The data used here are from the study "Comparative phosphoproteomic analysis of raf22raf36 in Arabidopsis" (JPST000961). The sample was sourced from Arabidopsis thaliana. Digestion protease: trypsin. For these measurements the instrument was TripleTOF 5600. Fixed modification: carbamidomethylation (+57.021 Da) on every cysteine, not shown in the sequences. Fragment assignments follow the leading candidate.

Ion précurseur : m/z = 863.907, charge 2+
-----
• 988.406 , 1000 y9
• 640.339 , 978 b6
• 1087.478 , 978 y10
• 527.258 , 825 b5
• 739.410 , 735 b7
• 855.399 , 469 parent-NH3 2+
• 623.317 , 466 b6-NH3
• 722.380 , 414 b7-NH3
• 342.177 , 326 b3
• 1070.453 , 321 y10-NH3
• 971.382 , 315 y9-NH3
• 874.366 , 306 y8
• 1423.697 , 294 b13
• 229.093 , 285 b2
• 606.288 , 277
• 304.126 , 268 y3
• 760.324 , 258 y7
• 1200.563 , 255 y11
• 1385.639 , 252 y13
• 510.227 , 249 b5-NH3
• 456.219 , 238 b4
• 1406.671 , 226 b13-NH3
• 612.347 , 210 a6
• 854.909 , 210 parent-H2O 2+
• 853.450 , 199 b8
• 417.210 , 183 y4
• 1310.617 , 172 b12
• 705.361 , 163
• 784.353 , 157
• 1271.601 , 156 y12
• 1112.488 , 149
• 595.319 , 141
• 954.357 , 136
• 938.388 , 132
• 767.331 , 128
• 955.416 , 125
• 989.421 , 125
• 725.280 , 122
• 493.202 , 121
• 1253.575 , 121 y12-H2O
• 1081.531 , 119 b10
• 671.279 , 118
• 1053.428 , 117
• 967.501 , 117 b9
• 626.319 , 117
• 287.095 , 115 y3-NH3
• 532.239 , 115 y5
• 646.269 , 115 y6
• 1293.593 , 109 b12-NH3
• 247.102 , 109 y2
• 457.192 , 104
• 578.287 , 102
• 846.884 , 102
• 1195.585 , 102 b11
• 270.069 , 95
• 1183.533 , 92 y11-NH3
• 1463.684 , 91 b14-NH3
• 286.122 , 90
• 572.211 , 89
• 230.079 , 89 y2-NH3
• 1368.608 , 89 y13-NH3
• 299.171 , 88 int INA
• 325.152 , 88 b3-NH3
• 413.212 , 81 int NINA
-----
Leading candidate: NNINAIVNNNNDLGNN [99%]
PTMs: none | Chemical formula: C68H111N25O28 | Share of listed intensity explained: 82%